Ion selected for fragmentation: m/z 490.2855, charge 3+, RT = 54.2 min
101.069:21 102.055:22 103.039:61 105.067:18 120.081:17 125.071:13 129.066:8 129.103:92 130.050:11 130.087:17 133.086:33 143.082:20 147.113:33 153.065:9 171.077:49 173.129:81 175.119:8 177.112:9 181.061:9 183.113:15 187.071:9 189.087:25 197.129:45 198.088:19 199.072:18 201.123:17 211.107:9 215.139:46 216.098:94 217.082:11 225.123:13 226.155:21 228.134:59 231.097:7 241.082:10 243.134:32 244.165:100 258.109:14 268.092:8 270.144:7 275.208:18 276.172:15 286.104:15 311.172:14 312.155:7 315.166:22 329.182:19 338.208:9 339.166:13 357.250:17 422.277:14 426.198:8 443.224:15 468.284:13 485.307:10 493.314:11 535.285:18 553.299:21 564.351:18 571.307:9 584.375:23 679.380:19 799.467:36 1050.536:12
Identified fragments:
| m/z | ion |
|---|---|
| 147.113 | y1 |
| 244.165 | y2 |
| 357.250 | y3 |
| 485.307 | y4 |
| 584.375 | y5 |
| 799.467 | y7 |
| 243.134 | b2 |
| 571.307 | b5 |
| 129.103 | y1-H2O |
| 130.087 | y1-NH3 |
| 226.155 | y2-H2O |
| 468.284 | y4-NH3 |
| 225.123 | b2-H2O |
| 338.208 | b3-H2O |
| 553.299 | b5-H2O |
| 102.055 | a1 |
| 215.139 | a2 |
| 311.172 | LNT-H2O internal |
| 315.166 | NTV internal |
| 329.182 | LNT internal |
| 443.224 | SQVQ internal |
| 101.069 | Q immonium |
Assignment: ELLNTVSQVQLPK, 99%
PTMs: none
Elemental formula: C65H113N17O21
Error: +3.4 ppm
Explained intensity: 40%
Cleavages seen: 8 of 12
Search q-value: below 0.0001
Observed mass: 1467.835 Da

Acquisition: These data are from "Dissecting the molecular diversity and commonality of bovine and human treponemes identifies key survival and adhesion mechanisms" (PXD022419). Cleavage enzyme: trypsin. Analysis was carried out on Q Exactive.